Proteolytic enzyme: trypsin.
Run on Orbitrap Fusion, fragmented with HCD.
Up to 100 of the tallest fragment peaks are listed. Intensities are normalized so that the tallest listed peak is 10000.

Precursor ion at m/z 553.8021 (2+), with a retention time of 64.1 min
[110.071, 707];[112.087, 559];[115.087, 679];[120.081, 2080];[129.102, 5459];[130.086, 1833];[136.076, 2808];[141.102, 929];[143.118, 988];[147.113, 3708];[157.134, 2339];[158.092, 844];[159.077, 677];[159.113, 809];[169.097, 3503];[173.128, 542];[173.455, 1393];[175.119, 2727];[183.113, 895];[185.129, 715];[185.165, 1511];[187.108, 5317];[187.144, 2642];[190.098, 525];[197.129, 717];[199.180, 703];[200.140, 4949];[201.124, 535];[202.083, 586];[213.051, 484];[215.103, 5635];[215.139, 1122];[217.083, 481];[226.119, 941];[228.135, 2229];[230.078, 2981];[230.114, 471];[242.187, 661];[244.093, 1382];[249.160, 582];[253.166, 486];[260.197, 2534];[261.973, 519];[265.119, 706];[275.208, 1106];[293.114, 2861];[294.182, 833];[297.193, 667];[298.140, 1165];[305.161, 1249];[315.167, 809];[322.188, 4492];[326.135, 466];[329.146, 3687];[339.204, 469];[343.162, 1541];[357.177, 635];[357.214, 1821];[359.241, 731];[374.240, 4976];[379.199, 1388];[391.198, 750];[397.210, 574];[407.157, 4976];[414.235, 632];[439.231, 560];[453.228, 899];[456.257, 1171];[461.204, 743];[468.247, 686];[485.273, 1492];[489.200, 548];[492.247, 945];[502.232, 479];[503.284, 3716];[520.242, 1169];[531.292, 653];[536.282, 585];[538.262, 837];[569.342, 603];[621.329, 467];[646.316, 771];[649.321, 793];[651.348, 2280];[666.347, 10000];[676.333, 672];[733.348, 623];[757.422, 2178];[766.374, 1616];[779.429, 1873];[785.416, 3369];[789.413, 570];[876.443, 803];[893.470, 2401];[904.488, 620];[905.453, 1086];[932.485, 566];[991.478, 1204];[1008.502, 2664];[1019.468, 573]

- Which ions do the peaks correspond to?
  175.12 y1 +R
322.19 y2 +F
538.26 y4 +SE
651.35 y5 +L
766.37 y6 +D
185.13 b2 +AL
456.26 b4 +RD
569.34 b5 +L
785.42 b7 +SE
932.49 b8 +F
158.09 y1-17
305.16 y2-17
905.45 y7-17
453.23 y7-17^2+
439.23 b4-17
157.13 a2
757.42 a7
904.49 a8
112.09 imm R-17
120.08 imm F

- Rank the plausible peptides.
  ALRDLSEFR 0.99
Another precursor seems to contribute: VDNIYENLK [z=2] - y1 147.11, b2 215.10, y2 260.20, b3 329.15, y3 374.24, y4 503.28, y5 666.35, y6 779.43, y7 893.47, y8 1008.50